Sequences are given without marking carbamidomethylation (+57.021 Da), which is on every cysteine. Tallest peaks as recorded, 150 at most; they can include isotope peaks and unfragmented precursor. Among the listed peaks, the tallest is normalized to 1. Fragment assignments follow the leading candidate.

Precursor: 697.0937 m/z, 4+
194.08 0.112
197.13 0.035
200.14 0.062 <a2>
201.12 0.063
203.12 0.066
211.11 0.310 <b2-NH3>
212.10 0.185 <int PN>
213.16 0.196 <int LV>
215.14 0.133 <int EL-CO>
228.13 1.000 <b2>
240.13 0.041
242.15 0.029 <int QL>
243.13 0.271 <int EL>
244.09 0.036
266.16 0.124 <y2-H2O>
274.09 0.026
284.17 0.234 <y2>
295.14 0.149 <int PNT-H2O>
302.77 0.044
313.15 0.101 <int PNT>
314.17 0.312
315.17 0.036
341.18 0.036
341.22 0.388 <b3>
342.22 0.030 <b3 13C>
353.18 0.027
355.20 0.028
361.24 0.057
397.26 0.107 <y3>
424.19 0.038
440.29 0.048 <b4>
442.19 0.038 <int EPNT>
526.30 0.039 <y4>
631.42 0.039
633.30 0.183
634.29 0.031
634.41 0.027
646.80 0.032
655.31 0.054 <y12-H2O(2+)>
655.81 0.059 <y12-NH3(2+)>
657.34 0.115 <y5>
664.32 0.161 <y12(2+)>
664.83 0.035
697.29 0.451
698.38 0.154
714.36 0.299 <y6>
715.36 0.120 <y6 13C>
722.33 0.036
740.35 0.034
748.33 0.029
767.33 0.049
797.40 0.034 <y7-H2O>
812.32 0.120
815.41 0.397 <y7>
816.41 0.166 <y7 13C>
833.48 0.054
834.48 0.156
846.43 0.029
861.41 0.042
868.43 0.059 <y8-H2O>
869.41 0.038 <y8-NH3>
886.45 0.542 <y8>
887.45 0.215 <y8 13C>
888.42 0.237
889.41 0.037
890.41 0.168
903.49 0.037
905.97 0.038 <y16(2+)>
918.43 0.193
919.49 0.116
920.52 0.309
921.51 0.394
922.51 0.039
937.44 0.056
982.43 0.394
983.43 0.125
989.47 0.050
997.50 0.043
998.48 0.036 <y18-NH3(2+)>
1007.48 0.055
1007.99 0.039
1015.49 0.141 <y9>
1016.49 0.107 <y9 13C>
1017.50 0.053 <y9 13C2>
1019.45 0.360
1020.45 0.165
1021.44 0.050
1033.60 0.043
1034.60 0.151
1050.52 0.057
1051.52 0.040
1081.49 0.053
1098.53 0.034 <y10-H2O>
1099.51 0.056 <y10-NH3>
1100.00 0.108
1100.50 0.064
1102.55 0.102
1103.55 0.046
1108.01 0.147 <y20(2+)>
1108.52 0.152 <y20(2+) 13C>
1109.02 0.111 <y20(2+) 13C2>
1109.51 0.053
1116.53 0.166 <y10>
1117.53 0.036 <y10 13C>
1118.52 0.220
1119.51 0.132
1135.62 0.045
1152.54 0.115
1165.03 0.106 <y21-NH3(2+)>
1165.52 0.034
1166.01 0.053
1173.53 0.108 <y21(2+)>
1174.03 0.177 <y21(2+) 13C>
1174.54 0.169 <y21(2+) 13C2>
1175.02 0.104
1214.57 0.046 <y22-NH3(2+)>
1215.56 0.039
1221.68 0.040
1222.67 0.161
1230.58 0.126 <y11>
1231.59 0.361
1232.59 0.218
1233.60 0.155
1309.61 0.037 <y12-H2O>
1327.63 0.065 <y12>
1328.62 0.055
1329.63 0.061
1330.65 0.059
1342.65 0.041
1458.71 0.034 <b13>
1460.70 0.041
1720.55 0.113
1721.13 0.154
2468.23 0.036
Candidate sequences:
* VQLVMSDSDRVVEPNTEATGMELHK (confidence 0.99)
PTMs: none
Elemental formula: C116H193N33O42S2
Calculated monoisotopic mass: 2784.3422 Da
Precursor mass error: +1.2 ppm
Matched intensity: 48%
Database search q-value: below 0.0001
Precursor neutral mass: 2784.346 Da
Order taken from the database: V1-Q2, S6-D9, R10-E13, H24-K25

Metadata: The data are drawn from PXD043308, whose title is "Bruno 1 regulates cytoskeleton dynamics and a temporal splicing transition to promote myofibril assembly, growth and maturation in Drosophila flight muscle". In terms of species, the sample is from Drosophila melanogaster. Recorded for this sample: material: flight muscle. Proteolysis: trypsin. Instrument: Q Exactive HF, HCD.